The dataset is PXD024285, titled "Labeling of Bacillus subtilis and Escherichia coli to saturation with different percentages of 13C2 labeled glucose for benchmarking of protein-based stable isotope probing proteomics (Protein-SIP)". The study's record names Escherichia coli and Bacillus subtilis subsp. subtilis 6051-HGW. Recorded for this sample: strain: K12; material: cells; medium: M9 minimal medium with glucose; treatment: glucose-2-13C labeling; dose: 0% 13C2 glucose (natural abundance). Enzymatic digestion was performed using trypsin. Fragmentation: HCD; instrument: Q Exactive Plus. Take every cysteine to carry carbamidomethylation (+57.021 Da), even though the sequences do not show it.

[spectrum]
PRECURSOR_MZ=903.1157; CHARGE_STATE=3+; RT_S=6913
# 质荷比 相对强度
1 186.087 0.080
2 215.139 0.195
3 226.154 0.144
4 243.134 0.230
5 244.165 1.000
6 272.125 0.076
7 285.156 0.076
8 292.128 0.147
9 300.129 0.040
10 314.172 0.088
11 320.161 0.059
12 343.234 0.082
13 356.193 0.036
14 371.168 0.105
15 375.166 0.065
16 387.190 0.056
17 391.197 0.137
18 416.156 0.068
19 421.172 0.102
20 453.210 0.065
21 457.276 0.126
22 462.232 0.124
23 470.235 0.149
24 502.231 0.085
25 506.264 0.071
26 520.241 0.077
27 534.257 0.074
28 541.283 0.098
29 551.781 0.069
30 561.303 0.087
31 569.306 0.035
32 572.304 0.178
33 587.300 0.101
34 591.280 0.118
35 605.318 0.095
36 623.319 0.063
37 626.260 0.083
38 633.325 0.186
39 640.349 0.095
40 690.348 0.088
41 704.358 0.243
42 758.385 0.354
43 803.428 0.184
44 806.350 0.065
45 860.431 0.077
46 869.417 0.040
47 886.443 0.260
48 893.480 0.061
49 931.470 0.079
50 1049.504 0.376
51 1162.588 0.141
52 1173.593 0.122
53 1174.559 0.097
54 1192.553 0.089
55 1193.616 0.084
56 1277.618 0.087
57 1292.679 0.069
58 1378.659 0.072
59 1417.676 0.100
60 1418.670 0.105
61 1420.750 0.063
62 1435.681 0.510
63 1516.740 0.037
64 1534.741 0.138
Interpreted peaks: internal GQ 186.087, a2 215.139, y2-18 226.154, b2 243.134, y2 244.165, internal VGQ 285.156, internal YQ 292.128, internal GQN 300.129, b3 314.172, internal GYV 320.161, y3 343.234, internal AVGQ 356.193, internal GQNA 371.168, internal GTDL 387.190, internal AGYV 391.197, internal WDN 416.156, internal EAGY 421.172, y4 457.276, a5 506.264, internal DLYQ 520.241, b5 534.257, y5 572.304, b6 633.325, b7 704.358, y6 758.385, b8 803.428, y7-17 869.417, y7 886.443, y8 1049.504, y9 1162.588, b12 1173.593, y10 1277.618, y11 1378.659, y12-18 1417.676, y12-17 1418.670, y12 1435.681, y13-18 1516.740, y13 1534.741
Assignment: IEAGYVAVGQNAVGTDLYQWDNVPK
Est. probability: 99%
Elemental formula: C122H183N31O39; Precursor mass error: -1.4 ppm; Bonds covered: 18 of 24; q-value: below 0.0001; Protein match: Ferrienterobactin receptor (fepA, P05825); Taxon: Escherichia coli; Precursor neutral mass: 2706.325 Da; Order taken from the database: I1-E2, G4-Y5, G9-A12, P24-K25